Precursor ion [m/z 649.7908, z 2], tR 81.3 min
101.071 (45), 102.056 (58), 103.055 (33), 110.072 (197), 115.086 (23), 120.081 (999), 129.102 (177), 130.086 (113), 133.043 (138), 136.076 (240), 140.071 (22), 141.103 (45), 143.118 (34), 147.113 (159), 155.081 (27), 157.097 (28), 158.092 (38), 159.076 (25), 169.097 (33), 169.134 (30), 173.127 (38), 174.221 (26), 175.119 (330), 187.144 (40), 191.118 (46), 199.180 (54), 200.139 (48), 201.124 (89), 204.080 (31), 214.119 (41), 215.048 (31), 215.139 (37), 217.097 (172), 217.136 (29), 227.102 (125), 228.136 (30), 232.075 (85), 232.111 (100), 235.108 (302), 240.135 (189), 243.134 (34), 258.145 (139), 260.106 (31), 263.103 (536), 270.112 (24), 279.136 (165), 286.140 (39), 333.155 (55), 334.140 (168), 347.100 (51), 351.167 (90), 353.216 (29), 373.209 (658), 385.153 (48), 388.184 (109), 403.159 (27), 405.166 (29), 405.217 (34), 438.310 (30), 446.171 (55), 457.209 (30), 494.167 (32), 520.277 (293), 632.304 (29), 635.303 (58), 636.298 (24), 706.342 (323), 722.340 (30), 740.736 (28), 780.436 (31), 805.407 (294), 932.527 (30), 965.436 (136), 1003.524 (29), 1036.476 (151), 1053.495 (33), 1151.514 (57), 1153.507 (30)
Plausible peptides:
* FDAC[Carbamidomethyl]VADFPEK, secure, 99%
Monoisotopic mass: 1297.5649 Da | Mass error: +1.7 ppm | Share of listed intensity explained: 63% | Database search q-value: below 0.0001 | Species: Homo sapiens | Neutral mass: 1297.567 Da | Order taken from the database: F1-D2, P9-E10
Ions assigned: y1 +K 147.11; y3 +PE 373.21; y4 +F 520.28; y5 +D 635.30; y6 +A 706.34; y7 +V 805.41; y8 +C[Carbamidomethyl] 965.44; y9 +A 1036.48; b2 +FD 263.10; b3 +A 334.14; b4 +C[Carbamidomethyl] 494.17; y1-H2O 129.10; y1-NH3 130.09; y2-H2O 258.15; a2 235.11; internal AC[Carbamidomethyl]-CO 204.08; internal PE 227.10; internal AC[Carbamidomethyl] 232.08; internal C[Carbamidomethyl]V-CO 232.11; internal C[Carbamidomethyl]V 260.11; internal VAD 286.14; internal DAC[Carbamidomethyl] 347.10; internal DAC[Carbamidomethyl]V 446.17; E immonium 102.06; F immonium 120.08; C(cam) immonium 133.04

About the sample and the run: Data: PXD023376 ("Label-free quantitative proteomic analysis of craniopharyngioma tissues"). Taxonomy: Homo sapiens. Recorded for this sample: material: tumor tissue; clinical group: adamantinomatous craniopharyngioma. Digested with trypsin. Spectra were acquired by HCD fragmentation; the instrument was Q Exactive Plus.